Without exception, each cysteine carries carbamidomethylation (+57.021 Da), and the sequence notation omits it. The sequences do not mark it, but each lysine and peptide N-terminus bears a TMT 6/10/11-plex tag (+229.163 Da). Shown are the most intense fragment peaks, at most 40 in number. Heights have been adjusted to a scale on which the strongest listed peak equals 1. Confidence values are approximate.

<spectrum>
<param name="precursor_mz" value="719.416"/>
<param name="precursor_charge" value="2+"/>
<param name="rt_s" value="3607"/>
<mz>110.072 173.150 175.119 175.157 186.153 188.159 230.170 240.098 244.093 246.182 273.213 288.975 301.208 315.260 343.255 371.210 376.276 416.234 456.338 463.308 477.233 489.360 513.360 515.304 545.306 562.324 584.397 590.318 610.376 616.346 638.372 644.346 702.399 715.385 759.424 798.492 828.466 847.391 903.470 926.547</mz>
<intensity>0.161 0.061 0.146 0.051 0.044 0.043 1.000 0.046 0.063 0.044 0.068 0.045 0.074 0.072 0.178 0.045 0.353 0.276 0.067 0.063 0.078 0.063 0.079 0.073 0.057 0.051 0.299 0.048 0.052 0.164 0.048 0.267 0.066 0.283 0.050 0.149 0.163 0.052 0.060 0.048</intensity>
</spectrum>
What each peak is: y_1 = 376.276; y_2 = 463.308; y_3 = 610.376; b_1 = 301.208; b_2 = 416.234; b_3 = 515.304; b_4 = 644.346; b_5 = 715.385; b_6 = 828.466; a_1 = 273.213; a_4 = 616.346; intact tag = 230.170
Shortlist:
* ADVEAIFSK: 99%
Modifications: only the fixed ones
Explained intensity: 56%
Bonds covered: 8 of 8
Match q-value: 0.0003
Precursor neutral mass: 1436.817 Da

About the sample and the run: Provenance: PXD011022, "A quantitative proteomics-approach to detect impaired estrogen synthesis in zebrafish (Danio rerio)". Taxonomy: Danio rerio. Zebrafish were exposed for 21 days to the aromatase inhibitor fadrozole at 0, 0.1, 1 and 10 µg/L in a fish short-term reproduction assay to link aromatase inhibition with reproductive effects. Liver and gonad proteomes of each sex were quantified by TMT-6plex, with the dose groups and replicates pooled into one multiplexed run per tissue. Experimental condition: material: testis; time: 21 days exposure. Proteolytic enzyme: trypsin. Measured on Q Exactive.